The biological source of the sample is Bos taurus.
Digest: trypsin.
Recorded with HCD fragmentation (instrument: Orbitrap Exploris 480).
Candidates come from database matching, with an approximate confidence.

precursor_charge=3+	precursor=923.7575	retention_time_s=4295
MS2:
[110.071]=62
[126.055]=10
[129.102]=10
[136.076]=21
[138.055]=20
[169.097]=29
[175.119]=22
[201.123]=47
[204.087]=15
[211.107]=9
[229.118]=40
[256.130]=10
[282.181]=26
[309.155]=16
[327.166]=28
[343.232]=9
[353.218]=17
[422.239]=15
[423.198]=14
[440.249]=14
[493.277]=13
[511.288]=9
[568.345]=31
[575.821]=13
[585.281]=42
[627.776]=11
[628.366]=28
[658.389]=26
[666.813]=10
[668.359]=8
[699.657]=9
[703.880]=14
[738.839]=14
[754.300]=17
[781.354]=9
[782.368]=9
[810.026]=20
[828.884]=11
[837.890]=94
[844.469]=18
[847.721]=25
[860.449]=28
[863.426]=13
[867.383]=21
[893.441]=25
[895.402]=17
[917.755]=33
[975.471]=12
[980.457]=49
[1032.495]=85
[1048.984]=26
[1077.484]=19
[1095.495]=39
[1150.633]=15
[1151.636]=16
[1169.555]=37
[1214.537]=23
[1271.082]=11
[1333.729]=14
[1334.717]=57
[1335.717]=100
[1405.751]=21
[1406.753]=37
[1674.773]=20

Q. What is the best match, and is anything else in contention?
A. EVISDEHGIDPTGSYHGDSDLQLER - very high

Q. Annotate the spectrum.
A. 175.119 -> y1 +R, 658.389 -> y5, 860.449 -> y7 +SD, 975.471 -> y8 +D, 1032.495 -> y9 +G, 1169.555 -> y10 +H, 585.281 -> y10 2+, 666.813 -> y11 2+ +Y, 738.839 -> y13 2+ +GS, 1674.773 -> y15 +PT, 837.890 -> y15 2+, 895.402 -> y16 2+ +D, 1048.984 -> y19 2+ +HGI, 1214.537 -> y22 2+ +SDE, 810.026 -> y22 3+, 1271.082 -> y23 2+ +I, 847.721 -> y23 3+, 229.118 -> b2 +EV, 867.383 -> b8, 1095.495 -> b10 +ID, 828.884 -> y15-H2O 2+, 211.107 -> b2-H2O, 1077.484 -> b10-H2O, 201.123 -> a2, 917.755 -> precursor-H2O 3+, 256.130 -> int PTG, 423.198 -> int HGID, 110.071 -> Imm-H, 136.076 -> Imm-Y